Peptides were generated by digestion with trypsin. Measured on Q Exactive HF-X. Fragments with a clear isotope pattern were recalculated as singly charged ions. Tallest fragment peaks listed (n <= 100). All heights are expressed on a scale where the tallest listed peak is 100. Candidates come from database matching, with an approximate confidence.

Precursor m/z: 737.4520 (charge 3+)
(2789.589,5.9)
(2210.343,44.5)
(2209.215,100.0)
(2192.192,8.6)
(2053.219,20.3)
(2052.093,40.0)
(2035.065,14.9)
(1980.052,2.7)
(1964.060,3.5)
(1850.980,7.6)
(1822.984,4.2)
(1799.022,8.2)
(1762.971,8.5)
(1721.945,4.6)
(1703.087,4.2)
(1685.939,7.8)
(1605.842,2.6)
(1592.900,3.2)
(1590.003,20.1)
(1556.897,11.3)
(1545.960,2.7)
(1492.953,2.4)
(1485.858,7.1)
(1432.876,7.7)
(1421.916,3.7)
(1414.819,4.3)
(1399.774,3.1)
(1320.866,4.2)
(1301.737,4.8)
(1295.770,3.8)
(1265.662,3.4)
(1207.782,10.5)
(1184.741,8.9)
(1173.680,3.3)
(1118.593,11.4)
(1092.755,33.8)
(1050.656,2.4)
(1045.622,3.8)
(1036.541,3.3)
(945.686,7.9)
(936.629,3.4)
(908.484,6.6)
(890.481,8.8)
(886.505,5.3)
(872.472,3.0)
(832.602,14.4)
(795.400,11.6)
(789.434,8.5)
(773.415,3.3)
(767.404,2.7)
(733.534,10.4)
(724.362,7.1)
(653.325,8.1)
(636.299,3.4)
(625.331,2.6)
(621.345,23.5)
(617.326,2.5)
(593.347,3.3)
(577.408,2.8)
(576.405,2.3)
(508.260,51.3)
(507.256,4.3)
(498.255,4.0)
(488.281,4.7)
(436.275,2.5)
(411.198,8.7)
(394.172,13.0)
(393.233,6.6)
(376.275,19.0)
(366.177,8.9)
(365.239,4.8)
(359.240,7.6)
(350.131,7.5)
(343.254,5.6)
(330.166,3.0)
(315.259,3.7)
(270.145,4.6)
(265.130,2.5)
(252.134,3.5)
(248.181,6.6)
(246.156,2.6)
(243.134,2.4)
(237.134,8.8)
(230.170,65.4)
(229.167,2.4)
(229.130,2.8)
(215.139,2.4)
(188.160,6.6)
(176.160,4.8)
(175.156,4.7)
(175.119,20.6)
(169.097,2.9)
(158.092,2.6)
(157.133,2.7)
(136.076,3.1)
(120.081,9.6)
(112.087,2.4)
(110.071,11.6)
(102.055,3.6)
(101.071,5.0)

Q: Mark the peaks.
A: 376.275 (y1 +K(tmt)) | 733.534 (y2 +K(tmt)) | 832.602 (y3 +V) | 945.686 (y4 +I) | 1092.755 (y5 +F) | 1207.782 (y6 +D) | 1320.866 (y7 +I) | 1421.916 (y8 +T) | 1492.953 (y9 +A) | 1590.003 (y10 +P) | 1703.087 (y11 +L) | 393.233 (b1 +(tmt)-Y) | 508.260 (b2 +D) | 621.345 (b3 +L) | 789.434 (b5 +PA) | 890.481 (b6 +T) | 1118.593 (b8 +ID) | 1265.662 (b9 +F) | 872.472 (b6-H2O) | 365.239 (a1) | 593.347 (a3) | 2210.343 (precursor) | 252.134 (int(PAT-H2O)) | 270.145 (int(PAT)) | 330.166 (int(TID)) | 498.255 (int(PATID)) | 120.081 (immonium F) | 136.076 (immonium Y) | 230.170 (cleaved tag)

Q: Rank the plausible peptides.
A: (tmt)-YDLPATIDFIVK(tmt)K(tmt)
Est. probability: 99%

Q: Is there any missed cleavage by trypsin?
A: 1, C-terminal to K12.

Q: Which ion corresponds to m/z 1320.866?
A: At m/z 1320.866 the ion is y7, which denotes the last 7 residues (IDFIVKK), charge 1+.

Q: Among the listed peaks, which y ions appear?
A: y1, y2, y3, y4, y5, y6, y7, y8, y9, y10 and y11.

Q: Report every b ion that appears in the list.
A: b1, b2, b3, b5, b6, b8 and b9.